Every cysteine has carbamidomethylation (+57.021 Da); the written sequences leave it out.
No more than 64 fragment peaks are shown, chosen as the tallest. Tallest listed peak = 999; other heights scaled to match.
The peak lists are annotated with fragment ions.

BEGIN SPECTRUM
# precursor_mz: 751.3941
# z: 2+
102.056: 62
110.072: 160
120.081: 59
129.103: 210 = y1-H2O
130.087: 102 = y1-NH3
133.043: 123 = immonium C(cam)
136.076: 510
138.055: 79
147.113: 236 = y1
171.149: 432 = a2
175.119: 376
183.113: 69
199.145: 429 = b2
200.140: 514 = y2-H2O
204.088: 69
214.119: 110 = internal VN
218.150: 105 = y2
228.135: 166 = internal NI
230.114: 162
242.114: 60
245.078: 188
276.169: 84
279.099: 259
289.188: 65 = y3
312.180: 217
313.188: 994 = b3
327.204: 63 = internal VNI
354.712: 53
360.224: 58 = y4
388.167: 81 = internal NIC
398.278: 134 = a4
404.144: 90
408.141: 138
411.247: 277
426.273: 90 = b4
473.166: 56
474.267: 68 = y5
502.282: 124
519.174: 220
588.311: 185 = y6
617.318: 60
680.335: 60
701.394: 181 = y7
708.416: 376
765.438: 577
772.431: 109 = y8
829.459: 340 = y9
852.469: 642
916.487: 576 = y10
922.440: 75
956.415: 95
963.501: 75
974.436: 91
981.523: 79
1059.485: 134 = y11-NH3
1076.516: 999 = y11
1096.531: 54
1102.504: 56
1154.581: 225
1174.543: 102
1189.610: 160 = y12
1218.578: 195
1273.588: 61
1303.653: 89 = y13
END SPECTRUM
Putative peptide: VVNICSGALNNAAAK
P(correct): 99%
Runners-up: n/a
Modified residues: only the fixed ones; Theoretical neutral mass: 1500.7719 Da; Intensity explained: 52%; Cleavages seen: 13 of 14; Organism: Trypanosoma brucei

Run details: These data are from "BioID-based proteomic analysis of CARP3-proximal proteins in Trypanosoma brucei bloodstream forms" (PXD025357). Taxonomy: Trypanosoma brucei. The sample: material: cells; time: bloodstream form. enzyme=trypsin. Tandem mass spectra were obtained on Q Exactive. The peak lists were processed by MaxQuant, which moves fragments of known charge to their 1+ m/z.